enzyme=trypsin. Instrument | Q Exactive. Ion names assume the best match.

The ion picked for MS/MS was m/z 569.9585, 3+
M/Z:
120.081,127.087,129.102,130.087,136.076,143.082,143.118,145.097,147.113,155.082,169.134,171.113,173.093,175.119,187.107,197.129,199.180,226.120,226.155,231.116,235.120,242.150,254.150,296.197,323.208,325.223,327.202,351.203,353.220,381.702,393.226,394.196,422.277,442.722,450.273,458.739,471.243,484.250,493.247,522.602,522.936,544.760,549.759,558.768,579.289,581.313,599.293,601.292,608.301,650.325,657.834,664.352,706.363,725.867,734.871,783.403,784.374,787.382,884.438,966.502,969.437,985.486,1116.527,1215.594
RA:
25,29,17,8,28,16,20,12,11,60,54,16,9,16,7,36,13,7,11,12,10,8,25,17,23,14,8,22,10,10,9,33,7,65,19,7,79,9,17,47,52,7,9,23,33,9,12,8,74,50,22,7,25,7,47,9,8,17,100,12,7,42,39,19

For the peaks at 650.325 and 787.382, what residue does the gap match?
For a gap of 137.057, the match is histidine (H), with residue mass 137.059.

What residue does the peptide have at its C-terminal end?
Arginine [R].

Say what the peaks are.
175.12: y1 | 393.23: y3 | 579.29: y5 | 650.33: y6 | 787.38: y7 | 394.20: y7 2+ | 884.44: y8 | 442.72: y8 2+ | 985.49: y9 | 493.25: y9 2+ | 1116.53: y10 | 558.77: y10 2+ | 1215.59: y11 | 608.30: y11 2+ | 657.83: y12 2+ | 706.36: y13 2+ | 734.87: y14 2+ | 783.40: y15 2+ | 522.60: y15 3+ | 143.08: b2 | 549.76: y10-H2O 2+ | 599.29: y11-H2O 2+ | 725.87: y14-H2O 2+ | 127.09: internal-PG-CO | 155.08: internal-PG | 169.13: internal-PV-CO | 197.13: internal-PV | 226.12: internal-APG | 231.12: internal-VM | 235.12: internal-PH | 254.15: internal-GPV | 296.20: internal-PVV | 351.20: internal-PGPV | 353.22: internal-GPVV | 450.27: internal-PGPVV | 581.31: internal-PGPVVM | 120.08: immonium F | 522.94: y15 3+ isotope

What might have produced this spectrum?
AAPGPVVMTPHAGEFAR
Conf.: 99%